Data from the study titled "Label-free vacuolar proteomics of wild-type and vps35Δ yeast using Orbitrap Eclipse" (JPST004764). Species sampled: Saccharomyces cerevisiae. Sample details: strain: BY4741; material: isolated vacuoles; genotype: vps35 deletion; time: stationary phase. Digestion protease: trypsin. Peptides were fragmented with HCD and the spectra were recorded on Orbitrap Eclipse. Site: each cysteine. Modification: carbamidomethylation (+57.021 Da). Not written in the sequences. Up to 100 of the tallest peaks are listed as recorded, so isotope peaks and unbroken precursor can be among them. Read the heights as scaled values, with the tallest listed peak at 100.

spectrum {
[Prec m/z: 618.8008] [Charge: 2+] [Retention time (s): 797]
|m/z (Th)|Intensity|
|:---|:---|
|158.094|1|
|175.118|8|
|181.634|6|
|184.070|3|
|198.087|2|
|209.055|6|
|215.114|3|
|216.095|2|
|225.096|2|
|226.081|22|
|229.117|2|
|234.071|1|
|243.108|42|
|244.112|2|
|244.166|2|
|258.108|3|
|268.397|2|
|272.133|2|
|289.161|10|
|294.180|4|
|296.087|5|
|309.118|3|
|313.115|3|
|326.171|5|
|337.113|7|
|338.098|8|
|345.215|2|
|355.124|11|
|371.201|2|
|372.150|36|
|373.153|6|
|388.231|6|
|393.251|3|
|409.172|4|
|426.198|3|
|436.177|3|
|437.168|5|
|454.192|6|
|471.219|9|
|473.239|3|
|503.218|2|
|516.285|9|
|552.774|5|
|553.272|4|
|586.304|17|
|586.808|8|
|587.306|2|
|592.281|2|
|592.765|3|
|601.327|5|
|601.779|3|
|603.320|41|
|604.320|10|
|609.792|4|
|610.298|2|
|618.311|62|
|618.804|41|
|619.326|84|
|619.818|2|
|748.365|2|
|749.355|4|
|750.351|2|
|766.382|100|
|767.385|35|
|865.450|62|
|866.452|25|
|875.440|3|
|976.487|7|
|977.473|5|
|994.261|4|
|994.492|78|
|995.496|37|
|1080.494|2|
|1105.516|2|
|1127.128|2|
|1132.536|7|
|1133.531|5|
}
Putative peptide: NQEVYSQVNR (0.99)
Modified residues: none
Monoisotopic mass: 1235.5895 Da
Intensity explained: 69%
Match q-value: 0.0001
Protein's organism: Saccharomyces cerevisiae
Stretches of unproven order: N1-Q2
Peak labels:
y1-NH3 158.094
y1 175.118
int(SQ-H2O) 198.087
a2 215.114
int(SQ) 216.095
b2-H2O 225.096
b2-NH3 226.081
int(EV) 229.117
b2 243.108
b2 iso1 244.112
int(QE) 258.108
y2-NH3 272.133
y2 289.161
b3-NH3 355.124
y3-NH3 371.201
b3 372.150
b3 iso1 373.153
y3 388.231
b4-NH3 454.192
b4 471.219
y4 516.285
y9-H2O^2 552.774
y9-H2O^2 iso1 553.272
y5 603.320
y5 iso1 604.320
p-H2O^2 609.792
p-H2O^2 iso1 610.298
p^2 618.804
y6-H2O 748.365
y6-NH3 749.355
y6 766.382
y6 iso1 767.385
y7 865.450
y7 iso1 866.452
y8-H2O 976.487
y8-NH3 977.473
y8 994.492
y8 iso1 995.496
y9-NH3 1105.516